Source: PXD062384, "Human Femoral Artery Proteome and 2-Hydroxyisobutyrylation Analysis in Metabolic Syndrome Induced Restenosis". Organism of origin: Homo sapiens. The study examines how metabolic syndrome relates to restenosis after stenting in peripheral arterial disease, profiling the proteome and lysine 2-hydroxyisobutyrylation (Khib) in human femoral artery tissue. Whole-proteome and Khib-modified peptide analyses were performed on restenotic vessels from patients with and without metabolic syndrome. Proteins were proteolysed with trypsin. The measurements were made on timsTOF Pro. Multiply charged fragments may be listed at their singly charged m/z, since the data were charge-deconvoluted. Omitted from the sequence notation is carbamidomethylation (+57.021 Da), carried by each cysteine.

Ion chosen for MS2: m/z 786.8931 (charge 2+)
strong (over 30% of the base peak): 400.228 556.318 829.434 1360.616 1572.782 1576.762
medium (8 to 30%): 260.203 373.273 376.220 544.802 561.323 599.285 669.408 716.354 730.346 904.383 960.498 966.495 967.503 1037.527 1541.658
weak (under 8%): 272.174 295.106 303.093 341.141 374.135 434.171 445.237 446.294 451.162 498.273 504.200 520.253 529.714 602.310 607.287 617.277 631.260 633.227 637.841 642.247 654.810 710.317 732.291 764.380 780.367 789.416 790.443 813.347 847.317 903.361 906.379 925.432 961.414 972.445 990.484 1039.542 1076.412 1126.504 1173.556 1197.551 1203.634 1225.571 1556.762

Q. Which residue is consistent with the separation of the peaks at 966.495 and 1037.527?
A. The step is 71.032; alanine (A) has residue mass 71.037 and matches it.

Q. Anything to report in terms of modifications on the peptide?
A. No modifications to list.

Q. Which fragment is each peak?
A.
mz,ion
400.228,y4
556.318,y6 +GV
669.408,y7 +L
829.434,y8 +C
966.495,y9 +H
1037.527,y10 +A
1197.551,y11 +C
599.285,y11^2
1360.616,y12 +Y
730.346,y13^2 +V
376.220,b3 +LVY
607.287,b5 +CA
904.383,b7 +HC
1173.556,b10 +LGV
1572.782,p

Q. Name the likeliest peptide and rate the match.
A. LVYCAHCLGVPGAR
How sure: firm, 99%
Alternative assignments: nothing close

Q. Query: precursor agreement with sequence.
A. The m/z calculates to 786.8923, so the error is +1.0 ppm.

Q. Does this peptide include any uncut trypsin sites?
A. No site was missed.

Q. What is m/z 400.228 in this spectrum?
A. What appears at m/z 400.228 is y4, namely the last 4 residues (PGAR), charge 1+.

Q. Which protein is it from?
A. Glypican-1 (GPC1, P35052), residues 253 to 266.